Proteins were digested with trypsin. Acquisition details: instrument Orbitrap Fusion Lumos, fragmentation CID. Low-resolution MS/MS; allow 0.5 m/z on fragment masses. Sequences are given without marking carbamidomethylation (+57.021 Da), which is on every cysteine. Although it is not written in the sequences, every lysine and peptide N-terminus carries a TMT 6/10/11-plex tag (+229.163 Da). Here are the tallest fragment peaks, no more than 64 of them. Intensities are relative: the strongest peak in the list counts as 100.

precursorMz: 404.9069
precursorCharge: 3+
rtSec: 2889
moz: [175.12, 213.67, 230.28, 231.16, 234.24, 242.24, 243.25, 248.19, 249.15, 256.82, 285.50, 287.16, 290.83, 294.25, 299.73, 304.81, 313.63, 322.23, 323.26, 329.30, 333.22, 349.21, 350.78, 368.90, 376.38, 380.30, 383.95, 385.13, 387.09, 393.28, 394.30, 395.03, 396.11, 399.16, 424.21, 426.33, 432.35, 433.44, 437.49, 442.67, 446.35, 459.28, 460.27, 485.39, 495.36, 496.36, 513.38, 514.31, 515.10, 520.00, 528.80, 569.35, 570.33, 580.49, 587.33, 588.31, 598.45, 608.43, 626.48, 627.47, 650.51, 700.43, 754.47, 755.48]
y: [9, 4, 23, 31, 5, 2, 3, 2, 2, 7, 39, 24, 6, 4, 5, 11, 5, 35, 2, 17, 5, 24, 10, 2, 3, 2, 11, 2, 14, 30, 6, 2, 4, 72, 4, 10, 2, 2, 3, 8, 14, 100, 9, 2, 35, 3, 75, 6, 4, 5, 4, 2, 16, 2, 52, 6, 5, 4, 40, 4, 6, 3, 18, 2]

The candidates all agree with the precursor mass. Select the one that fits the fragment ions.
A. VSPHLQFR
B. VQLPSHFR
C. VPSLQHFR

C.

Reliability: very high, 99%
Peak identities: 459.28 is y3; 513.38 is b3; 399.16 is p-H2O+++; 587.33 is y4; 626.48 is b4; 495.36 is b3-H2O; 322.23 is y2; 230.28 is y3++; 754.47 is b5; 329.30 is b1; 570.33 is y4-NH3; 446.35 is b6++; 304.81 is b4-H2O++; 426.33 is b2; 350.78 is y5++; 175.12 is y1; 460.27 is y3 13C; 442.67 is y7++; 514.31 is b3 13C; 588.31 is y4 13C; 294.25 is y4++; 627.47 is b4 13C; 608.43 is b4-H2O; 496.36 is b3-H2O 13C; 700.43 is y5; 755.48 is b5 13C; 485.39 is a3